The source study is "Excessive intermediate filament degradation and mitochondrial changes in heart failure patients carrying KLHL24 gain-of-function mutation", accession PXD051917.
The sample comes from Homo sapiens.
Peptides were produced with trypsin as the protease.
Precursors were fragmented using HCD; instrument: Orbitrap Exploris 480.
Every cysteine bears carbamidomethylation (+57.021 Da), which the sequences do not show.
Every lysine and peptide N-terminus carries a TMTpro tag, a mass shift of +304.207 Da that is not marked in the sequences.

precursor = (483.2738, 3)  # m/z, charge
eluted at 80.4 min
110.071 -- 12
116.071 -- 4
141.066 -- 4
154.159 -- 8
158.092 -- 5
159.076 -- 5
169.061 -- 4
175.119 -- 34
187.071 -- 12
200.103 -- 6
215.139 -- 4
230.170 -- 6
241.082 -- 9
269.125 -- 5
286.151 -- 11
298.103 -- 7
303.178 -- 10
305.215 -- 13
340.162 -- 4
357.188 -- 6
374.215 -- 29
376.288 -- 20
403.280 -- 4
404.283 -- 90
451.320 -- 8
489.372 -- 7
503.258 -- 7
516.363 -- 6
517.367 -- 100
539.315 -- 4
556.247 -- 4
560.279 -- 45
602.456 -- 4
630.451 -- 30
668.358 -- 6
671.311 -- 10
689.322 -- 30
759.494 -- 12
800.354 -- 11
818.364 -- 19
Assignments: 175.119 [y1 +R], 303.178 [y2 +Q], 374.215 [y3 +A], 503.258 [y4 +E], 560.279 [y5 +G], 689.322 [y6 +E], 818.364 [y7 +E], 404.283 [b1 +V], 517.367 [b2 +L], 630.451 [b3 +L], 759.494 [b4 +E], 158.092 [y1-NH3], 286.151 [y2-NH3], 357.188 [y3-NH3], 671.311 [y6-H2O], 800.354 [y7-H2O], 376.288 [a1], 489.372 [a2], 602.456 [a3], 159.076 [internal-EG-CO], 169.061 [internal-EG-H2O], 187.071 [internal-EG], 200.103 [internal-AQ], 305.215 [intact tag]
Interpretation: VLLEEGEAQR
Reliability: firm
Competing matches: -
Modified residues: only the fixed ones
Molecular formula: C56[13C]7H107N15[15N]2O21
Calculated mass: 1446.8003 Da
Mass error: -0.5 ppm
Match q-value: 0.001
From protein: Ubiquitin-like protein 4A (UBL4A, P11441)
Position in protein: 77-86
Measured neutral mass: 1446.800 Da
Order taken from the database: none